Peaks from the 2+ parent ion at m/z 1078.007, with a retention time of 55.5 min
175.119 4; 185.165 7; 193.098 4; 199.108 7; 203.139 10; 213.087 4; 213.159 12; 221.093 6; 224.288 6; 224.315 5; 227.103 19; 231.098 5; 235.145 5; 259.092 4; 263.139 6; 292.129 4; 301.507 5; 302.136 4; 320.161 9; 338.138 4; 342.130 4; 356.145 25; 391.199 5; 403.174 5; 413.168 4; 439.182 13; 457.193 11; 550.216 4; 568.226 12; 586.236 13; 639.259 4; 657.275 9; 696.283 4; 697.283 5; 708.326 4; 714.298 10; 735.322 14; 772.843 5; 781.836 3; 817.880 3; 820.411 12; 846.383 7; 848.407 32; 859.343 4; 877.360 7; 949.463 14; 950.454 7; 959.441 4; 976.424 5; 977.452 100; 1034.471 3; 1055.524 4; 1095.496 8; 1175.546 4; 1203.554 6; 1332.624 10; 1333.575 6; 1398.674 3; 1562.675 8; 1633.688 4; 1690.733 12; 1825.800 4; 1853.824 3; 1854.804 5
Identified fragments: y2 203.139, b3 403.174, b6 735.322, b7 848.407, b8 977.452, b10 1203.554, b13 1562.675, b13 2+ 781.836, b14 1633.688, b15 1690.733, b16 1853.824, b8-H2O 959.441, b12-H2O 2+ 708.326, b13-H2O 2+ 772.843, a7 820.411, a10 1175.546, a16 1825.800, internal AGY 292.129, internal TEA 302.136, internal GYV 320.161, internal EPE 356.145, internal AGYV 391.199, internal PEET 457.193, internal PEETE 586.236, internal PEETEA 657.275
Peptide: MDRNFALEPEETEAGYVLA
P(correct): 99%
Alternative assignments: none close
Modifications: none
Monoisotopic mass: 2153.9939 Da
Share of listed intensity explained: 55%
Backbone bonds with an ion: 10 of 18
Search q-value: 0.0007
Organism: Streptomyces peucetius
Order not fixed by the main ion series: M1-R3, N4-A6, P9-E10, E11-E13, L18-A19

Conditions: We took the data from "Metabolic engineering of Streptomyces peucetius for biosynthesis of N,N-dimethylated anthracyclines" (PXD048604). Sample species: Streptomyces peucetius subsp. caesius. The proteins were cleaved with trypsin. Fragmentation: HCD; instrument: Q Exactive HF.